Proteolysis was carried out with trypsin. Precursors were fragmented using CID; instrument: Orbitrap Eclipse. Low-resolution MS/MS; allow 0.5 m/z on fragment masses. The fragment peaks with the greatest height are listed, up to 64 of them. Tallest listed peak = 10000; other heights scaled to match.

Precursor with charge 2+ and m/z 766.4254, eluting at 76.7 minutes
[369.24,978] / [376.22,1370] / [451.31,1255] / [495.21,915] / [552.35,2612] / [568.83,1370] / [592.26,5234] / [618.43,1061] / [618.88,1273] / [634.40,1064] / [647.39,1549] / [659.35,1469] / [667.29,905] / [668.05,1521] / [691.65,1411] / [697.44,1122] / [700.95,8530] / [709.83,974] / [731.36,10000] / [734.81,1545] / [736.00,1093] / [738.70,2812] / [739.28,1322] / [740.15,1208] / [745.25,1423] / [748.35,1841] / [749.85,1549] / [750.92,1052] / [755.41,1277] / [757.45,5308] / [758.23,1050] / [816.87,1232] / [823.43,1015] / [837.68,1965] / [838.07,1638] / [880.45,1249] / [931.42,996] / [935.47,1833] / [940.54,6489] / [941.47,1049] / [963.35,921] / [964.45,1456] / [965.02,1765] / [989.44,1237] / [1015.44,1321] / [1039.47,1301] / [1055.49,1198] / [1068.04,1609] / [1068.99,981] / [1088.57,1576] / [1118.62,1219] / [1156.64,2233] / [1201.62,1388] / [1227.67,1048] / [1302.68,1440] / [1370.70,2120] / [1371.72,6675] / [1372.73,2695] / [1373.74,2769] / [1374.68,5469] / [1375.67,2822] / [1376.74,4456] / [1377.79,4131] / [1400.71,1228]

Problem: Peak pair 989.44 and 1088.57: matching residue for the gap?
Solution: gap=99.13; residue=valine (V); residue mass=99.07

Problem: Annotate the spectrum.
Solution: y8+ = 940.54, y9+ = 1055.49, y10+ = 1156.64, b1+ = 376.22, b3+ = 592.26, b4+ = 755.41, b6+ = 989.44, b7+ = 1088.57, b8+ = 1201.62, precursor-H2O++ = 757.45, y8+ isotope = 941.47

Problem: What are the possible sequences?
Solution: [+304.2071]-ATDYYAVLGVR - 0.99